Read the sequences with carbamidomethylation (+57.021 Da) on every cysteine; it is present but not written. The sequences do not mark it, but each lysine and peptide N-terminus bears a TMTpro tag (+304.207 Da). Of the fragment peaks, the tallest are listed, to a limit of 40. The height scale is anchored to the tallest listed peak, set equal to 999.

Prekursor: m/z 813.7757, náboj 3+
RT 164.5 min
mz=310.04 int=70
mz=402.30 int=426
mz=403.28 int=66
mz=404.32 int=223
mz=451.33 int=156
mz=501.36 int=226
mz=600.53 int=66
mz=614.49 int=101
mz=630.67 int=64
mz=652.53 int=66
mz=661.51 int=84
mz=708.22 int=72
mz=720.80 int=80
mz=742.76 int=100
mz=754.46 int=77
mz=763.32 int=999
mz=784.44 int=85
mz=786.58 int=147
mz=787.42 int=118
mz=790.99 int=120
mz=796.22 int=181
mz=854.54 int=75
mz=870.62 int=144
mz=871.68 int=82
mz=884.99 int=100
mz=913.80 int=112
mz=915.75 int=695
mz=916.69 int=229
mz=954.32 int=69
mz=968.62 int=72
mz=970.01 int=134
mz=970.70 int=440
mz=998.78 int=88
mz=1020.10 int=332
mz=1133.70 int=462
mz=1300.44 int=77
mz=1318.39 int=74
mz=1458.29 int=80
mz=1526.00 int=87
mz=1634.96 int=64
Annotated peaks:
ion	m/z
y3 +NIR	402.30
y4 +V	501.36
y5 +L	614.49
y7 +QQ	870.62
y8 +Q	998.78
y12^2	763.32
b1 +V	404.32
b3 +PV	600.53
b4 +W	786.58
b5 +E	915.75
b12^2	913.80
y15^2 or b13^2	970.01
y3+i	403.28
y7+i	871.68
b5+i	916.69
Suggested sequence: VPVWEPQDWQQQLVNIR - secure
Chemical formula: C106[13C]7H172N28[15N]2O30
Protein: Endonuclease III-like protein 1 (NTHL1, P78549)
Species: Homo sapiens
Order not fixed by the main ion series: P2-V3, P6-W9, N15-R17

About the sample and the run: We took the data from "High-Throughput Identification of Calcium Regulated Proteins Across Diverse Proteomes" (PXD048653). The origin of the sample is Homo sapiens. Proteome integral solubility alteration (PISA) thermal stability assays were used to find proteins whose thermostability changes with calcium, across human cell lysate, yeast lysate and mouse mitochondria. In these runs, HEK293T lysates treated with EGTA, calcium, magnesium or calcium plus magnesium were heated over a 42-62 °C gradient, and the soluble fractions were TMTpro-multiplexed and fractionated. Sample details: strain: HEK293T; material: cell lysate, soluble fraction after heating; treatment: thermal gradient 42-62 °C (PISA). Enzymatic digestion was performed using trypsin. The measurements used Orbitrap Eclipse as the mass spectrometer and CID for fragmentation. Low-resolution MS/MS; allow 0.5 m/z on fragment masses.